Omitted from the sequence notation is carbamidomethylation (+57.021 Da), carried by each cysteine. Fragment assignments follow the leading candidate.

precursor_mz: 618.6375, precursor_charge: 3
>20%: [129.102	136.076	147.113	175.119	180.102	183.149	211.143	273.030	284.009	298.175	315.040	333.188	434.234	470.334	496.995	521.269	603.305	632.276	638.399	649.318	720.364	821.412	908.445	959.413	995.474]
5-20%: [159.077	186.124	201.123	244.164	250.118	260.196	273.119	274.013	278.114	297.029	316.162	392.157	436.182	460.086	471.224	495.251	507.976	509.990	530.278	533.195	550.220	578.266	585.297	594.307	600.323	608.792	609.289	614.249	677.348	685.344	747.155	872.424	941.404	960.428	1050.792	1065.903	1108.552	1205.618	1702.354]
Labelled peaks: 136.076 -> imm Y; 159.077 -> b2; 175.119 -> y1; 183.149 -> PL-CO internal; 201.123 -> LS internal; 211.143 -> PL internal; 250.118 -> NY-CO internal; 273.119 -> b3; 278.114 -> NY internal; 298.175 -> PLS internal; 316.162 -> y3-NH3; 333.188 -> y3; 392.157 -> NYN internal; 434.234 -> y4; 436.182 -> b4; 521.269 -> y5; 533.195 -> b5-NH3; 550.220 -> b5; 594.307 -> y12-H2O²⁺; 603.305 -> y12²⁺; 632.276 -> b6-NH3; 649.318 -> y6; 720.364 -> y7; 821.412 -> y8; 908.445 -> y9; 995.474 -> y10; 1108.552 -> y11; 1205.618 -> y12
Sequence: ASNYNVPLSSTAQSTSAR 99%
PTMs: none
Intensity explained: 55%
Cleavages seen: 15 of 17
Source protein: Trinucleotide repeat-containing gene 6A protein (TNRC6A, Q8NDV7)
Residues: 1678-1695
Species: Homo sapiens

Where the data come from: The biological source of the sample is Homo sapiens. Cleaved with trypsin. Fragmentation by HCD.